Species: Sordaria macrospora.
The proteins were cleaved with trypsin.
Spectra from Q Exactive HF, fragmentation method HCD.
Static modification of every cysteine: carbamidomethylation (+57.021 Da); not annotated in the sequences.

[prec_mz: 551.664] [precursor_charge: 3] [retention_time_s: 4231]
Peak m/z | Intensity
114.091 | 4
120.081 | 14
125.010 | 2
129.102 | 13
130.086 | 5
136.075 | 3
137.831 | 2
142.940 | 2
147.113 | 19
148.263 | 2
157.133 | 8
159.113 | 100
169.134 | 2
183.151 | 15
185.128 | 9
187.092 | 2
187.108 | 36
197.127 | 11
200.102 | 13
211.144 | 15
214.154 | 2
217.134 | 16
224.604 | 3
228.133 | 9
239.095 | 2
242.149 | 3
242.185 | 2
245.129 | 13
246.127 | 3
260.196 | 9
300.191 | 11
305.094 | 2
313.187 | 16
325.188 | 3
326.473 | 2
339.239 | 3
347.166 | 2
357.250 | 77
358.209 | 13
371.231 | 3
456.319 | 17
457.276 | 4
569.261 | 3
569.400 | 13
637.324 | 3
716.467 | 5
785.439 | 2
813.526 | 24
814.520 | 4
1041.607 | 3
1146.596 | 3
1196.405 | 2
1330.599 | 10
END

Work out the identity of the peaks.
120.081: F immonium
129.102: y1-H2O
130.086: y1-NH3
147.113: y1
157.133: internal LA-CO
159.113: a2
169.134: internal VP-CO
183.151: internal PL-CO
185.128: internal LA
187.108: b2
197.127: internal VP
200.102: internal AQ
211.144: internal PL
214.154: internal QI-CO
217.134: internal PF-CO
228.133: internal IN
242.149: internal QI
242.185: y2-H2O
245.129: internal PF
260.196: y2
300.191: b3
313.187: internal LAQ
339.239: y3-H2O
357.250: y3
371.231: b4
456.319: y4
569.400: y5
716.467: y6
813.526: y7
1041.607: y9

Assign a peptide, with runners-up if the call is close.
SVLAQINNPFIVPLK (almost certain)

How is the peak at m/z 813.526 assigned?
At m/z 813.526 the ion is y7, which denotes the last 7 residues (PFIVPLK), charge 1+.